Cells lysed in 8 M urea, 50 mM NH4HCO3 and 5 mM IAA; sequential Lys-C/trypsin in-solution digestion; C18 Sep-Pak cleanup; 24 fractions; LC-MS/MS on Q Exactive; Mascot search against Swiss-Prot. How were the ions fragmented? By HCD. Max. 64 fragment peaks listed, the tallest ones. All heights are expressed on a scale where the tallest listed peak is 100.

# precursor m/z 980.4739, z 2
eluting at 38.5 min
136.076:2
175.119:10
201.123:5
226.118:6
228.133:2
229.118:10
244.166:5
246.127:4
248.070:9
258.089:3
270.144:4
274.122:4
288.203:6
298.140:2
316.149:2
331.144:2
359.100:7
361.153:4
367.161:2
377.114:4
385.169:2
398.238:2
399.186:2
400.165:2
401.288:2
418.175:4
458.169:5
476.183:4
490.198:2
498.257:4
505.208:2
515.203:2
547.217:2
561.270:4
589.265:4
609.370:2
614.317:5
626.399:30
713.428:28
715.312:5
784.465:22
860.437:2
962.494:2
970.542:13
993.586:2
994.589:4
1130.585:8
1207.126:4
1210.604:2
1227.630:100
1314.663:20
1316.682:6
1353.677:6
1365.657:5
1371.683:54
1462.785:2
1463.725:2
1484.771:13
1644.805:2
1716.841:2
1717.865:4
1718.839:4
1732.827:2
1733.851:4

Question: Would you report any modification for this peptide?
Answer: Yes, the peptide has carbamidomethylation on C4 and carbamidomethylation on C9.

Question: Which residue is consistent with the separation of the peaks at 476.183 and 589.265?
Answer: Measured gap 113.082 versus residue mass 113.084: a match to leucine or isoleucine (L/I).

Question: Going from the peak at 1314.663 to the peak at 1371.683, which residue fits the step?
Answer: Spacing 57.020 -> glycine (G), residue mass 57.021.

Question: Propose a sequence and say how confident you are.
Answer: VESC[Carbamidomethyl]LGSPC[Carbamidomethyl]WASPQLLR
Conf.: near certain, 99%

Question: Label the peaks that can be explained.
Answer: 175.119 [y1] | 201.123 [a2] | 226.118 [int. PQ] | 229.118 [b2] | 246.127 [int. C[Carbamidomethyl]L-28] | 248.070 [int. SC[Carbamidomethyl]] | 258.089 [int. PC[Carbamidomethyl]] | 274.122 [int. C[Carbamidomethyl]L] | 288.203 [y2] | 298.140 [b3-18] | 316.149 [b3] | 331.144 [int. C[Carbamidomethyl]LG] | 359.100 [int. ESC[Carbamidomethyl]-18] | 361.153 [int. SC[Carbamidomethyl]L] | 377.114 [int. ESC[Carbamidomethyl]] | 401.288 [y3] | 418.175 [int. SC[Carbamidomethyl]LG] | 458.169 [b4-18] | 476.183 [b4] | 490.198 [int. ESC[Carbamidomethyl]L] | 515.203 [int. PC[Carbamidomethyl]WA] | 561.270 [a5] | 589.265 [b5] | 609.370 [y5-17] | 614.317 [y10^2] | 626.399 [y5] | 713.428 [y6] | 715.312 [b7-18] | 784.465 [y7] | 970.542 [y8] | 1130.585 [y9] | 1210.604 [y10-17] | 1227.630 [y10] | 1314.663 [y11] | 1353.677 [y12-18] | 1371.683 [y12] | 1484.771 [y13] | 1644.805 [y14]

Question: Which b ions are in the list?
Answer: b2, b3, b4 and b5.

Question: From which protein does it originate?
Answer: Ribosomal biogenesis protein LAS1L (LAS1L, Q9Y4W2), residues 466 to 482.